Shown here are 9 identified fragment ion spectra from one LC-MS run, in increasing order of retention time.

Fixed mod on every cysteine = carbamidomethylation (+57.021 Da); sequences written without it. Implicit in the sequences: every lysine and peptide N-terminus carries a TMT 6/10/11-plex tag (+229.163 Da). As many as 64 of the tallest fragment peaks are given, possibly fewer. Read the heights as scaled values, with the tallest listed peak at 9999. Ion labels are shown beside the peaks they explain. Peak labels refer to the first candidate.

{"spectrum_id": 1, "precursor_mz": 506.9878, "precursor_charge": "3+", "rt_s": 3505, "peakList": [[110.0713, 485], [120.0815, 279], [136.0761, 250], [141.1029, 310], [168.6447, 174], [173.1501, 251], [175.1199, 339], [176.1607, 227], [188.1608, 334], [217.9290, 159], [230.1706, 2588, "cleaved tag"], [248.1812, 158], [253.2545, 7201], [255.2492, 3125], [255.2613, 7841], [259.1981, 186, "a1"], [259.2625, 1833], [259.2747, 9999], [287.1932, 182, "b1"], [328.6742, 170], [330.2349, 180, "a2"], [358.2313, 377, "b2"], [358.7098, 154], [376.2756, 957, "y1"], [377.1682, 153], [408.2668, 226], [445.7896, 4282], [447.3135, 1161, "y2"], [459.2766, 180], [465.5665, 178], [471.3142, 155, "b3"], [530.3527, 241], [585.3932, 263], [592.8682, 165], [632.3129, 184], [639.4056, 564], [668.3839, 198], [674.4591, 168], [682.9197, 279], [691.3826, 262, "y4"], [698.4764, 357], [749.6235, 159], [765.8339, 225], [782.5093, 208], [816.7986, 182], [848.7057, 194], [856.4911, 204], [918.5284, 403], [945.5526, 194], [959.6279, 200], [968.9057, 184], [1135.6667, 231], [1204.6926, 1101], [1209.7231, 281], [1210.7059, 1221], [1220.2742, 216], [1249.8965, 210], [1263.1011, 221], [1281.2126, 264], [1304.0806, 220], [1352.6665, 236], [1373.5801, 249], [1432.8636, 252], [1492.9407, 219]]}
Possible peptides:
- GAIKEDAK, 90%

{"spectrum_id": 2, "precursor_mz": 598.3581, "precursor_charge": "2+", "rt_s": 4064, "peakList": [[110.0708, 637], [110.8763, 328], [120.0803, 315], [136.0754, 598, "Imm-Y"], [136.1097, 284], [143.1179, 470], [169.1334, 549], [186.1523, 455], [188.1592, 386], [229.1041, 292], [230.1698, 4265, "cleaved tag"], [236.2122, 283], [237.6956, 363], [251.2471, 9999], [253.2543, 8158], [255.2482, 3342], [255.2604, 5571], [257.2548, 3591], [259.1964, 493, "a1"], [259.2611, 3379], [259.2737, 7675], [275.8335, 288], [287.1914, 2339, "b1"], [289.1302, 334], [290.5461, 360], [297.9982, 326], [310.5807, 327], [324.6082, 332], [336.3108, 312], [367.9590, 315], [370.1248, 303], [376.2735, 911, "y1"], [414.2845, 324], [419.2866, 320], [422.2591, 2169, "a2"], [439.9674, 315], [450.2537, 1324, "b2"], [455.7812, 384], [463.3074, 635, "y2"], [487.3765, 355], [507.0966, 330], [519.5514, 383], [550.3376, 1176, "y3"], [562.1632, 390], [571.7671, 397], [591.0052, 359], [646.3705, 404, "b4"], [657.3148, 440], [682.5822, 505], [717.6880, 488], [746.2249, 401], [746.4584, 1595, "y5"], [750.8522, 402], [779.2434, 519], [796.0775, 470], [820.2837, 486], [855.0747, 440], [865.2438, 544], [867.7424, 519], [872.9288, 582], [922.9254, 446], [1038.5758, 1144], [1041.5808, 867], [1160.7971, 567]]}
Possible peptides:
- GYPVSSK, 95%

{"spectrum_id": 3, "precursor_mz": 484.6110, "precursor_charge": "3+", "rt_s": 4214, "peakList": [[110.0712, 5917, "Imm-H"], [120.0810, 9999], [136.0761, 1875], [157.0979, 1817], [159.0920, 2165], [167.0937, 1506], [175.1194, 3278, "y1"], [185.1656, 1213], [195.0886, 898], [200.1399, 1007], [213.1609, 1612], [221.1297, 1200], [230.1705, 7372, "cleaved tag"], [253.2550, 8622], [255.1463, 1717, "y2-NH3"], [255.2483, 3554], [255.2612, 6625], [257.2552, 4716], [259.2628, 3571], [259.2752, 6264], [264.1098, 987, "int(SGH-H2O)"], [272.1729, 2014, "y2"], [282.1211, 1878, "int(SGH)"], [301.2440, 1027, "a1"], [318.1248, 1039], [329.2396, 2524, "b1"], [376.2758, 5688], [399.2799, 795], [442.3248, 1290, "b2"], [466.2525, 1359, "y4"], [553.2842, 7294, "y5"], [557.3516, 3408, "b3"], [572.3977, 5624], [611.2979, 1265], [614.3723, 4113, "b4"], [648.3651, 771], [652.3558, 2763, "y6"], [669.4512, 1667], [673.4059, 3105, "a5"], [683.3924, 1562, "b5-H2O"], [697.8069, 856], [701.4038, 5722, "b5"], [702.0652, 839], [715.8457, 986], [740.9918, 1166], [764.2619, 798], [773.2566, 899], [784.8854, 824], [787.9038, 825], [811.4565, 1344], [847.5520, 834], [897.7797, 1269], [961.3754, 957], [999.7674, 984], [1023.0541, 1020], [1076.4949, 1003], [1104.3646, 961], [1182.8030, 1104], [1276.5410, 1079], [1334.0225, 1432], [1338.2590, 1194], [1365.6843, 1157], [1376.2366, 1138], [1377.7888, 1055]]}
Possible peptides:
- VIDGSVVSGHPR, 99%

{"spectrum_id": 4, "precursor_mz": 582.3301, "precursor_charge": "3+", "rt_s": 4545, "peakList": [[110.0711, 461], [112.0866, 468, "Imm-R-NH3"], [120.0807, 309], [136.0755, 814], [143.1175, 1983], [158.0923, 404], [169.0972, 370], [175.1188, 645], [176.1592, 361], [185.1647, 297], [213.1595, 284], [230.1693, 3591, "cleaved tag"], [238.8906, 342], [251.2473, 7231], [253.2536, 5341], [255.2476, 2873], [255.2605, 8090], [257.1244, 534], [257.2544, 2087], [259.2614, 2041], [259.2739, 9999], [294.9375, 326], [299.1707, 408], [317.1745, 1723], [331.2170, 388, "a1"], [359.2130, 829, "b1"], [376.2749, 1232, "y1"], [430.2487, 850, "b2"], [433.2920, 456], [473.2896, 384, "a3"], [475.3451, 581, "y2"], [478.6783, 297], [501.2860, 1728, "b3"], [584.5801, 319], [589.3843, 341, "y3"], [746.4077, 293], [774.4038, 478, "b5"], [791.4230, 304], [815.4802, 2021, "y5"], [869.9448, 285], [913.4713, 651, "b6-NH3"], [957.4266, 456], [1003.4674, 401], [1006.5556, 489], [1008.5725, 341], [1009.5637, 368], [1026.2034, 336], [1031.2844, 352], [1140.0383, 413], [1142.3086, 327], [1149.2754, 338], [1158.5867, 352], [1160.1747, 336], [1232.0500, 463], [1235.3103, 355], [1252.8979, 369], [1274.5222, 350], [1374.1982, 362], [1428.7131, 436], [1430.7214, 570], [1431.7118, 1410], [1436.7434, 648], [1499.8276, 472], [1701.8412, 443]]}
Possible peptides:
- EAAWSRPENVK, 90%

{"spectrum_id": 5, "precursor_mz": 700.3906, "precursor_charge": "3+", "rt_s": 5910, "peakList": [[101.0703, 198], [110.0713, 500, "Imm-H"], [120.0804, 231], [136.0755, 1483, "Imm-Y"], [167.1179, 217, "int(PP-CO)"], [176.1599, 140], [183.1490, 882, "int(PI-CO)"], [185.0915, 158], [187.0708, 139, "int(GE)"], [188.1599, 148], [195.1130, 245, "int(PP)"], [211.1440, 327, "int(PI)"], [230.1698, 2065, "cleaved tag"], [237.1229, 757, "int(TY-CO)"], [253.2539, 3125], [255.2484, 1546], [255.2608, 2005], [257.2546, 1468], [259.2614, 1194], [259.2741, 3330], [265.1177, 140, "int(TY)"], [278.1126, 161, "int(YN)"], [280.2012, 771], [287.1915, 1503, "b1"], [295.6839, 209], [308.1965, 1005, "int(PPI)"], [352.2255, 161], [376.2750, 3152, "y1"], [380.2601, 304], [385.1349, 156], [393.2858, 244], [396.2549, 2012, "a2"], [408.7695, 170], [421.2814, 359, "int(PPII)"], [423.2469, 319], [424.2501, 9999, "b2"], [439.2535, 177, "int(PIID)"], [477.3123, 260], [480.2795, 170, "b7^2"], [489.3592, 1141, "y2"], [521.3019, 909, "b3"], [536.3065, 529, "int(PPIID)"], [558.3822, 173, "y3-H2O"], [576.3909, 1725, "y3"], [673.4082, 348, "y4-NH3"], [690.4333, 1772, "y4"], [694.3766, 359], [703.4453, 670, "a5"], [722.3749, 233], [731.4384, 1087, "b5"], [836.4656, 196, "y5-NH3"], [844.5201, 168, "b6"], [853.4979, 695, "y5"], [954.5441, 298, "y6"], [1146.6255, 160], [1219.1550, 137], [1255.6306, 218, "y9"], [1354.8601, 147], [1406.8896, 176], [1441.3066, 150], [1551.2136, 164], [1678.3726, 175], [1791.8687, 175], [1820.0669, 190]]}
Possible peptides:
- GHPPIIDGETYNSIK, 99%

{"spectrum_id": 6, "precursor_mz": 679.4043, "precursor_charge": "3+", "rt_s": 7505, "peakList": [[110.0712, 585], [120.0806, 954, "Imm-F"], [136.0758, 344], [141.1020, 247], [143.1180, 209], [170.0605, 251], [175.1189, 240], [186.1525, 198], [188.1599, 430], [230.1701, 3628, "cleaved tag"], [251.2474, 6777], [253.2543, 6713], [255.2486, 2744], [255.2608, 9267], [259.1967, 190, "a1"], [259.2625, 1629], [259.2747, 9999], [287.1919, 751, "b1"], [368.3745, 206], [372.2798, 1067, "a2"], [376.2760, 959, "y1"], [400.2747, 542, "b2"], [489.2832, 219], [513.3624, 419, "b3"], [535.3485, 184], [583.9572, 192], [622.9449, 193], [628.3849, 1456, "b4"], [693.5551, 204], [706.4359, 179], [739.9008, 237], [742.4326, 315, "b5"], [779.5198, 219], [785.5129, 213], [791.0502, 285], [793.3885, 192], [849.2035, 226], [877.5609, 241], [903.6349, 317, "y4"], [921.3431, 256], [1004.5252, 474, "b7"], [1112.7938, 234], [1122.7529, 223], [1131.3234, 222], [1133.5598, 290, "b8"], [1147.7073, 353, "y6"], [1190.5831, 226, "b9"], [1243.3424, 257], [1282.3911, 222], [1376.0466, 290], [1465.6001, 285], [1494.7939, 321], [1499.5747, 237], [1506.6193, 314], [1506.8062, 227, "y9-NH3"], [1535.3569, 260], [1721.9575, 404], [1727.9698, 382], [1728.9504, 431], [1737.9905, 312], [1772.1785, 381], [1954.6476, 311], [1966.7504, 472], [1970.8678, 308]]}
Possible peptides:
- GIIDNFDEGLKK, 90%

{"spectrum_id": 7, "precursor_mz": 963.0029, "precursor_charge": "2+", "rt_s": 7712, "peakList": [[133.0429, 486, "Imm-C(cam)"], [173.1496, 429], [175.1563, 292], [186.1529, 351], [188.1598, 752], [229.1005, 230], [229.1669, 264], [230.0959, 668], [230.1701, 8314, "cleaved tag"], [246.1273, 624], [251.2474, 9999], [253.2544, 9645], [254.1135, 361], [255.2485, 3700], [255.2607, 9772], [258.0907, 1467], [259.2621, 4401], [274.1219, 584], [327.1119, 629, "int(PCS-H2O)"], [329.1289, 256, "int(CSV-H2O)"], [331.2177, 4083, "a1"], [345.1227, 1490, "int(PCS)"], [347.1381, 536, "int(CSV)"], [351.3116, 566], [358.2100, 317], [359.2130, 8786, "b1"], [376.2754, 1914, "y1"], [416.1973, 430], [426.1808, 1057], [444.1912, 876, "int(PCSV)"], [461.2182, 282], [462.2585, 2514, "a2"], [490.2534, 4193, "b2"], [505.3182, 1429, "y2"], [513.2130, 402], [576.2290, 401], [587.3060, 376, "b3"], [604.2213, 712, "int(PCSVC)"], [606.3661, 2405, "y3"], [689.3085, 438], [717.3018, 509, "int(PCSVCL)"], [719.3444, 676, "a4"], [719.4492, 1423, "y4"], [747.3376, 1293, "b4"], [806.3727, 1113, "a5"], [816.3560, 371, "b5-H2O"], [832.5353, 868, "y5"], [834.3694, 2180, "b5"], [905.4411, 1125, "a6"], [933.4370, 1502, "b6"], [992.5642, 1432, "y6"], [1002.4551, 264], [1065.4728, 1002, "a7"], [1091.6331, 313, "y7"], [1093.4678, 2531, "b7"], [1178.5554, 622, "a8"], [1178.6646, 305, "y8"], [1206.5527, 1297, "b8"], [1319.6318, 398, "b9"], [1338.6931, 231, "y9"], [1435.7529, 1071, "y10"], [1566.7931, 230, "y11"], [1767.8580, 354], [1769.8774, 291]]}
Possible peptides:
- EMPCSVCLITEK, 99%

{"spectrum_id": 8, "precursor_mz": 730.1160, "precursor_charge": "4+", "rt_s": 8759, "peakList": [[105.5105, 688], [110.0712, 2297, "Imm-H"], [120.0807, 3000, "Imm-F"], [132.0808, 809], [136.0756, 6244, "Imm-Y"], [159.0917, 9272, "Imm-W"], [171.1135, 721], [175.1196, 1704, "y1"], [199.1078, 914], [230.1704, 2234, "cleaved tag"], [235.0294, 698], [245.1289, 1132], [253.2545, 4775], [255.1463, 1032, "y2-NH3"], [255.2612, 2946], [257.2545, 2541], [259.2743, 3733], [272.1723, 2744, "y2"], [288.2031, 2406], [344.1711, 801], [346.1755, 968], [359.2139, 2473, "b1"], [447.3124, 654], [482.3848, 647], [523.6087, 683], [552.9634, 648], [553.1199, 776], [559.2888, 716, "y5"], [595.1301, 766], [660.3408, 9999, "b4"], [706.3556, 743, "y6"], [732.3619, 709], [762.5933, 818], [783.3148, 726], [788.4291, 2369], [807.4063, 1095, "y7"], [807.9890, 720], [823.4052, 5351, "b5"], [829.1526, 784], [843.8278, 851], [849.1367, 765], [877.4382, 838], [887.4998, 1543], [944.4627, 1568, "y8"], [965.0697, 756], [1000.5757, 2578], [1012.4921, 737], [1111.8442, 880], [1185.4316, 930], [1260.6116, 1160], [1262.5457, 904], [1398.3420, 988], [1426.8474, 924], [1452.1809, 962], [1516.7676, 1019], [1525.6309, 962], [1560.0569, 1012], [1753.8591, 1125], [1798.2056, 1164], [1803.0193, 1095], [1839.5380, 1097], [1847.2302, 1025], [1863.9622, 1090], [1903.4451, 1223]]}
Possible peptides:
- EVSDYWYSEIKDHTFGTEPR, 90%

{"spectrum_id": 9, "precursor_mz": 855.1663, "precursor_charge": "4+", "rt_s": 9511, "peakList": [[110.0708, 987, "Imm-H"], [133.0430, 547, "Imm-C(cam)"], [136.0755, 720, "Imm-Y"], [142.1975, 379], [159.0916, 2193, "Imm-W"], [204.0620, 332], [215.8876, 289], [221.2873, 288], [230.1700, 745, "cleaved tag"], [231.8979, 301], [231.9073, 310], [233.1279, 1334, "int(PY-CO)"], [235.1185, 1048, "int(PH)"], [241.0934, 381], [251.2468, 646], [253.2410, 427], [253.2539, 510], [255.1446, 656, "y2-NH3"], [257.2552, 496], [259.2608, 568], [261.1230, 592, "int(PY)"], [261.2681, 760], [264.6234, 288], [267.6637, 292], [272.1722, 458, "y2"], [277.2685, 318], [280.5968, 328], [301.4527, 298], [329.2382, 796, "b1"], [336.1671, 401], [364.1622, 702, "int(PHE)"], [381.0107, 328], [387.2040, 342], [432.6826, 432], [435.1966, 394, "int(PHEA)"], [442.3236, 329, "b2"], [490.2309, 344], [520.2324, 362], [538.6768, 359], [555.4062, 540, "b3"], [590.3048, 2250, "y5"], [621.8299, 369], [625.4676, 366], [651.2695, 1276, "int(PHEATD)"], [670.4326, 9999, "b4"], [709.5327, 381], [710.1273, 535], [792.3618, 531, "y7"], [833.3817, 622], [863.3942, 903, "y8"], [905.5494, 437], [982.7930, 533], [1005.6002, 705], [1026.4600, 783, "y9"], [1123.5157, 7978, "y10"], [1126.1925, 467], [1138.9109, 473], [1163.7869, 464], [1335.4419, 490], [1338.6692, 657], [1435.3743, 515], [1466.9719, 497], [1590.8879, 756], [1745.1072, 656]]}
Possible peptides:
- VILDPHEATDVTSWGNCAVPYASDGNFPR, 90%

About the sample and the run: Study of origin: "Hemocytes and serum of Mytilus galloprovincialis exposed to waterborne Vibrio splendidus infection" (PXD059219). Sample: Mytilus galloprovincialis. The sample: run type: fraction series; material: hemocytes; tmt mix: 5 control and 5 Vibrio splendidus infected pools; fraction: high pH fraction 5. The proteins had been digested by trypsin. The mass spectrometer was LTQ Orbitrap Elite.